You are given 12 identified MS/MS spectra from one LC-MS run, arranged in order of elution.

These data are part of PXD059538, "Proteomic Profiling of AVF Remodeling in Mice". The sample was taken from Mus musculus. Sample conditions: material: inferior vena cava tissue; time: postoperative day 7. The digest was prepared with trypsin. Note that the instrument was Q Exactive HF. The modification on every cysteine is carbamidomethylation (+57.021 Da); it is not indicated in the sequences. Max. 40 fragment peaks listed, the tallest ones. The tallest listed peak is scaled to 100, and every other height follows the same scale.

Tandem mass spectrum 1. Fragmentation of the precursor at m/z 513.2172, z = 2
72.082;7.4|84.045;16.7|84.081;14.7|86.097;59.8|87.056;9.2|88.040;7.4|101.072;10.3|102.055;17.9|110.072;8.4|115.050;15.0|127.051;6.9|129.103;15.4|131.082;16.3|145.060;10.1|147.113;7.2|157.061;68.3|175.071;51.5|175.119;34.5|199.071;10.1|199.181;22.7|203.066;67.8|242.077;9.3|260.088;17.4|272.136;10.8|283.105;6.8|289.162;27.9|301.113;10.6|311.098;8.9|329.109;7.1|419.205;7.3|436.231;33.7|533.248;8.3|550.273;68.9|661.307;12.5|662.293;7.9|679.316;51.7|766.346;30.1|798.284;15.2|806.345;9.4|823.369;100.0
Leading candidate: SDGSENFNR
Match probability: 99%
Error: -1.1 ppm | Cleavages seen: 7 of 8 | Protein match: Fibrinogen-like protein 1 (Fgl1, Q71KU9)
Peak assignments:
ion	m/z
y7	823.369
y4	550.273
b2	203.066
y5	679.316
a2	175.071
y1	175.119
y3	436.231
y6	766.346
y2	289.162
imm E	102.055
b3	260.088
imm E-H2O	84.045
y5-H2O	661.307
y2-NH3	272.136
int. GS	145.060
y7-NH3	806.345
b3-H2O	242.077
imm N	87.056
y4-NH3	533.248
y5-NH3	662.293
imm D	88.040
y3-NH3	419.205
b4-H2O	329.109
int. GS-H2O	127.051

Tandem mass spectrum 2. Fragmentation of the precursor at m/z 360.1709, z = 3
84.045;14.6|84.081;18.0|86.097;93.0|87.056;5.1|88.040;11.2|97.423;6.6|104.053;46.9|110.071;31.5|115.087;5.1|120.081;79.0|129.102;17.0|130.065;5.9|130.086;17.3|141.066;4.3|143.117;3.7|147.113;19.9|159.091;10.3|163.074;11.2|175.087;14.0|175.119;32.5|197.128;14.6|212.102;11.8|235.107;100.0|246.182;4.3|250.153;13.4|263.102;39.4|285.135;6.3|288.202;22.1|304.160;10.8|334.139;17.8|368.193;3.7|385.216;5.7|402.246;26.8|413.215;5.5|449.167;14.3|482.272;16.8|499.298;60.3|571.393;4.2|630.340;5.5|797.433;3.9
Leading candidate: DFADMPNLR
Match probability: 99%
Error: -0.4 ppm | Cleavages seen: 7 of 8 | Protein match: Mimecan (Ogn, Q62000)
Peak assignments:
ion	m/z
a2	235.107
imm L/I	86.097
imm F	120.081
y4	499.298
imm M	104.053
b2	263.102
y1	175.119
y3	402.246
y2	288.202
b3	334.139
y4-NH3	482.272
b4	449.167
y4(2+)	250.153
int. PN	212.102
a1	88.040
y3-NH3	385.216
y5	630.340
imm N	87.056

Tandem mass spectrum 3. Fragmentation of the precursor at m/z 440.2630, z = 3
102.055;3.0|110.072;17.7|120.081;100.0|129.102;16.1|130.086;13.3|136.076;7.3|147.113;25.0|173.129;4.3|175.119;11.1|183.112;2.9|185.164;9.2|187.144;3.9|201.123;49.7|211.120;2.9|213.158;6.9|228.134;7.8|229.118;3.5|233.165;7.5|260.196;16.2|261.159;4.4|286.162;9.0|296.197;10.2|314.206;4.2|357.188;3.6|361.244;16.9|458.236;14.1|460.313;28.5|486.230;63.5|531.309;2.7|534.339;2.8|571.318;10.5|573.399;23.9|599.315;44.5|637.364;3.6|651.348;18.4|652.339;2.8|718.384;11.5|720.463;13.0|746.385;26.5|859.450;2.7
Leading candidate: AREEIFLVTLK
Match probability: 99%
Error: +1.2 ppm | Cleavages seen: 8 of 10 | Protein match: Zinc-alpha-2-glycoprotein (Azgp1, Q64726)
Peak assignments:
ion	m/z
imm F	120.081
b4	486.230
int. VT	201.123
b5	599.315
y4	460.313
b6	746.385
y1	147.113
y5	573.399
y3	361.244
y2	260.196
y1-H2O	129.102
a4	458.236
y1-NH3	130.086
y6	720.463
a6	718.384
a5	571.318
int. LVT-H2O	296.197
int. LV-CO	185.164
int. IF-CO	233.165
int. LV	213.158
int. IF	261.159
int. VT-CO	173.129
int. LVT	314.206
b3	357.188
imm E	102.055
int. VT-H2O	183.112
b2-NH3	211.120

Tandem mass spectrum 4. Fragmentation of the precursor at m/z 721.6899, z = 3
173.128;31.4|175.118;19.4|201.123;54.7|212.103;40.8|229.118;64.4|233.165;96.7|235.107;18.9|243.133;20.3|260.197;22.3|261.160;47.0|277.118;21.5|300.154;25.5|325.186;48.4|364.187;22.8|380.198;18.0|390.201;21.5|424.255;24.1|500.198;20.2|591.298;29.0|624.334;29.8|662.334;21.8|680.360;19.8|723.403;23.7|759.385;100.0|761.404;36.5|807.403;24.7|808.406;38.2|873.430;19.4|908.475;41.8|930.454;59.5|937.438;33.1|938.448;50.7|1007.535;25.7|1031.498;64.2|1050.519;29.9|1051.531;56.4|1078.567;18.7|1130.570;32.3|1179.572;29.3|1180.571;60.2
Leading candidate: VEAPNLVYM[+15.9949]VTGNPASDEIK
Match probability: 99%
Error: -4.0 ppm | Cleavages seen: 12 of 19 | Protein match: von Willebrand factor (Vwf, Q8CIZ8)
Peak assignments:
ion	m/z
y7	759.385
b2	229.118
y10	1031.498
y9	930.454
a2	201.123
int. PNL	325.186
y11	1130.570
b6	624.334
y5	591.298
b3	300.154
int. PNLV	424.255
b7	723.403
y2	260.197
y6	662.334
int. PASDE	500.198
y8	873.430
y7(2+)	380.198

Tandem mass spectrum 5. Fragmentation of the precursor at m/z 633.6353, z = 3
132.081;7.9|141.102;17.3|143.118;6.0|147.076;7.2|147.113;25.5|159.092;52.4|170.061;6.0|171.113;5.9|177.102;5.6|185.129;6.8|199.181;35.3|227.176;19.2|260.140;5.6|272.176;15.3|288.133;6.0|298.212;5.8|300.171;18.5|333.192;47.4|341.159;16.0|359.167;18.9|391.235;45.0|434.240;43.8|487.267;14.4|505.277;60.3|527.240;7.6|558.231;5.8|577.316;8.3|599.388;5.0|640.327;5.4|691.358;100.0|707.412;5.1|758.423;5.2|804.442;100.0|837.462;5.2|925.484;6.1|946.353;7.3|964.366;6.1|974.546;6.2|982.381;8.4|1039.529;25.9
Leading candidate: SSTTNGFDDGIIWATWK
Match probability: 99%
Error: -0.3 ppm | Cleavages seen: 8 of 16 | Protein match: Fibrinogen gamma chain (Fgg, Q8VCM7)
Peak assignments:
ion	m/z
y5	691.358
y6	804.442
y4	505.277
imm W	159.092
y2	333.192
y3	434.240
int. II-CO	199.181
y1	147.113
int. II	227.176
int. IW	300.171
int. IW-CO	272.176
y4-H2O	487.267
b10	982.381
a2	147.076
y8	974.546
b10-H2O	964.366
int. TW	288.133
int. GI-CO	143.118
int. GI	171.113
int. TW-CO	260.140

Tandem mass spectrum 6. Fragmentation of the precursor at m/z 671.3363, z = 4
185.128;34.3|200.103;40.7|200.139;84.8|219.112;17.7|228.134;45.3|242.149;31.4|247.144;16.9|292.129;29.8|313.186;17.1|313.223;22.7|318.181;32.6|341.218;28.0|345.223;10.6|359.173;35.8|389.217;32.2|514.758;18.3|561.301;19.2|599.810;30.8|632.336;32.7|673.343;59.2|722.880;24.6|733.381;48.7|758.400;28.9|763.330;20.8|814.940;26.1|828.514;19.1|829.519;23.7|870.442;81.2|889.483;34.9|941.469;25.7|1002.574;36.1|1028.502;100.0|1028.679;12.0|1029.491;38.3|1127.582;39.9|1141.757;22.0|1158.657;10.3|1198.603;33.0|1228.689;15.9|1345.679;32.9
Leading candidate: NLMSSTEYQIAVFAVSAHTASEGLR
Match probability: 99%
Error: +1.6 ppm | Cleavages seen: 16 of 24 | Protein match: Collagen alpha-1(XIV) chain (Col14a1, Q80X19)
Peak assignments:
ion	m/z
y10	1028.502
a2	200.139
y8	870.442
y13(2+)	673.343
y7	733.381
b2	228.134
y11	1127.582
b3	359.173
int. IA	185.128
y12	1198.603
y13	1345.679
y6	632.336
int. AVF	318.181
int. AVFA	389.217
int. QI	242.149
y12(2+)	599.810
int. YQ	292.129
y15(2+)	758.400
y16(2+)	814.940
y9	941.469
y14(2+)	722.880
b7	763.330
y5	561.301
y10(2+)	514.758
int. FA	219.112
int. QIA	313.186
int. VF	247.144
y3	345.223

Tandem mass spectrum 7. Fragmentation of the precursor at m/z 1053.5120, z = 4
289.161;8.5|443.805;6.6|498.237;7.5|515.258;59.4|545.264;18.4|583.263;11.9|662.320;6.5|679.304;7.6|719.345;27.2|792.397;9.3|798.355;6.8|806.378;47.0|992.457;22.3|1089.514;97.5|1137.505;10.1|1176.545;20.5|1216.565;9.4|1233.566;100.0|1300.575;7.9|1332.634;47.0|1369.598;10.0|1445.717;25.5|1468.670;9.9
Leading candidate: IFSGPSSEQFGYSVQQLTNPQGNWLLVGSPWSGFPENR
Match probability: 90%
Error: +0.1 ppm | Cleavages seen: 13 of 37 | Protein match: Integrin alpha-2 (Itga2, Q62469)
Peak assignments:
ion	m/z
y11	1233.566
y9	1089.514
y4	515.258
y7	806.378
y12	1332.634
y6	719.345
y13	1445.717
y8	992.457
y10	1176.545
y9(2+)	545.264
int. PQGNW	583.263
b11	1137.505
b13-H2O	1369.598
b14-H2O	1468.670
y2	289.161
b12	1300.575
y4-NH3	498.237
y5	662.320

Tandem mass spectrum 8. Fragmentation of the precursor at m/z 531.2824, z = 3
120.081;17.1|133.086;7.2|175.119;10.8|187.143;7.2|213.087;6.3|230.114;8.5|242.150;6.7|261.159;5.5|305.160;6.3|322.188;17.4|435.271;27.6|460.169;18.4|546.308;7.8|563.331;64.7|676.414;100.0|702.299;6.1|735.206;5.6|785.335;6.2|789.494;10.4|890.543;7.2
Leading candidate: TQDDIETILQLFR
Match probability: 99%
Error: +0.0 ppm | Cleavages seen: 9 of 12 | Protein match: KN motif and ankyrin repeat domain-containing protein 2 (Kank2, Q8BX02)
Peak assignments:
ion	m/z
y5	676.414
y4	563.331
y3	435.271
b4	460.169
y2	322.188
imm F	120.081
y1	175.119
y6	789.494
b2	230.114
y4-NH3	546.308
y7	890.543
int. LQ	242.150
b2-NH3	213.087
y2-NH3	305.160
b7-H2O	785.335
b6	702.299
int. LF	261.159

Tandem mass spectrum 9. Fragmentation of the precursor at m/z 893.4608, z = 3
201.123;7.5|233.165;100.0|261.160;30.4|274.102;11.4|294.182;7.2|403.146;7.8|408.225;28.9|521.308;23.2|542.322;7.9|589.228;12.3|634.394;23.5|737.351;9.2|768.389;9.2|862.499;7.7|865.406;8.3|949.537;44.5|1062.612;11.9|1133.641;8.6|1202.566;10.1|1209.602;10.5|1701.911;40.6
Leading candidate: FLSGEEWKPGALDDALSDILINFK
Match probability: 90%
Error: -1.3 ppm | Cleavages seen: 9 of 23 | Protein match: Chloride channel CLIC-like protein 1 (Clcc1, Q99LI2)
Peak assignments:
ion	m/z
a2	233.165
y8	949.537
y16	1701.911
b2	261.160
y3	408.225
y5	634.394
y4	521.308
y9	1062.612
int. SGE	274.102
y22(2+)	1209.602
int. SGEE	403.146
y7	862.499
int. LS	201.123
y2	294.182

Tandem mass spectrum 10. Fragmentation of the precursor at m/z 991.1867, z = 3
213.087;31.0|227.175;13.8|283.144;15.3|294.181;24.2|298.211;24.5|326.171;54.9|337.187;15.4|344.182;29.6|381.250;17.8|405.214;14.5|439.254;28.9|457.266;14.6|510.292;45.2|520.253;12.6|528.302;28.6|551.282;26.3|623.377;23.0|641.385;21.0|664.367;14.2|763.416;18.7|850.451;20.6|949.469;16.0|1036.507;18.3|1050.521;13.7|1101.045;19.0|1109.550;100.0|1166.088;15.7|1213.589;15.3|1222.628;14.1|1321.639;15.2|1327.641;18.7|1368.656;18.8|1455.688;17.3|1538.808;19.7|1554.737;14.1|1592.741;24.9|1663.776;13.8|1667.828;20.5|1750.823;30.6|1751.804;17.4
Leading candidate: ETLLALLPGLSISAHQNYAEWLQEFK
Match probability: 99%
Error: -3.6 ppm | Cleavages seen: 16 of 25 | Protein match: Ribosome-binding protein 1 (Rrbp1, Q99PL5)
Peak assignments:
ion	m/z
y19(2+)	1109.550
b3-H2O	326.171
b5-H2O	510.292
b2-H2O	213.087
y14	1750.823
b3	344.182
b4-H2O	439.254
b5	528.302
y4	551.282
y12	1592.741
int. LLA	298.211
y2	294.181
b6-H2O	623.377
b6	641.385
y6	850.451
y19-NH3(2+)	1101.045
y10	1327.641
int. LLPG	381.250
y11	1455.688
y20(2+)	1166.088
y9	1213.589
b4	457.266
y3-H2O	405.214
y5	664.367
y21(2+)	1222.628
int. LL	227.175
y13	1663.776
y8	1050.521

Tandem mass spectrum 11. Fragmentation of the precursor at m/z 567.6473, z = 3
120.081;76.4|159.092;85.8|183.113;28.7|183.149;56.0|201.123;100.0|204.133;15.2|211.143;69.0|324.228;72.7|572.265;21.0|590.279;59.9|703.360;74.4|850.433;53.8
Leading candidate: EVPILIWFLEQEGK
Match probability: 90%
Error: +0.9 ppm | Cleavages seen: 4 of 13 | Protein match: Endothelial cell-selective adhesion molecule (Esam, Q925F2)
Peak assignments:
ion	m/z
a2	201.123
imm W	159.092
imm F	120.081
y6	703.360
int. PIL	324.228
int. PI	211.143
y5	590.279
int. PI-CO	183.149
y7	850.433
y5-H2O	572.265
y2	204.133

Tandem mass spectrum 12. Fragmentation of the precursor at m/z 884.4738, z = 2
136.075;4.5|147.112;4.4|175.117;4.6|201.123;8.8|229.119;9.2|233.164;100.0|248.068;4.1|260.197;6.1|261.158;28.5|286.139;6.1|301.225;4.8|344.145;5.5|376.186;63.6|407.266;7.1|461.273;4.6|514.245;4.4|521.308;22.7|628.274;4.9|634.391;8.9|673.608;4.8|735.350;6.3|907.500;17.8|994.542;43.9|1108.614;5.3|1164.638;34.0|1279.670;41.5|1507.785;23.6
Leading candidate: FIDLDGLSCILNFLK
Match probability: 99%
Error: +3.0 ppm | Cleavages seen: 11 of 14 | Protein match: Disheveled-associated activator of morphogenesis 1 (Daam1, Q8BPM0)
Peak assignments:
ion	m/z
a2	233.164
b3	376.186
y8	994.542
y11	1279.670
y10	1164.638
b2	261.158
y13	1507.785
y4	521.308
y7	907.500
int. ID	229.119
y5	634.391
int. LS	201.123
y3	407.266
y2	260.197
int. LDG	286.139
int. DLD	344.145
y1	147.112
int. SC	248.068